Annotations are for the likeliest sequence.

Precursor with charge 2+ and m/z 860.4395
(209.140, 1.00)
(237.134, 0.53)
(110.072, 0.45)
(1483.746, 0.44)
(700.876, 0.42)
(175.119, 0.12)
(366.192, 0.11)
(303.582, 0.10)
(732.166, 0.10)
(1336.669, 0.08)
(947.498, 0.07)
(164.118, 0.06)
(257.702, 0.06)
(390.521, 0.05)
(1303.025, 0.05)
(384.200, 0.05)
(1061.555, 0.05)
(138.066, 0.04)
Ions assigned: 175.119 [y1 +R]; 947.498 [y8]; 1336.669 [y11 +FEL]; 1483.746 [y12 +F]; 237.134 [b2 +HV]; 384.200 [b3 +F]; 366.192 [b3-H2O]; 209.140 [a2]; 110.072 [imm H]
Proposed peptide: HVFFELEDETGKIR
Reliability: fairly confident
Other possibilities: none close
PTMs: none
Calculated monoisotopic mass: 1718.8628 Da
Share of listed intensity explained: 75%
Protein: tRNA(Ile2) 2-agmatinylcytidine synthetase TiaS (tiaS, A0A5C0XU96)
Species: Pyrococcus furiosus
Order not fixed by the main ion series: H1-V2, F4-L6, E7-I13

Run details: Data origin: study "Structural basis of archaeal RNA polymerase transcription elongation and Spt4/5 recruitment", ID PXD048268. The sample analysed here came from Pyrococcus furiosus. Sample conditions: material: His-tag affinity eluate from cell lysate; genotype: His-tagged rpoD (RNA polymerase subunit D); treatment: pulldown bait: His-tagged RNA polymerase; time: 12 hours growth; medium: half-strength SME with yeast extract, peptone, pyruvate; setting: 95 °C, anaerobic. The peptides come from proteins digested with trypsin. Mass spectrometer used: Q Exactive HF.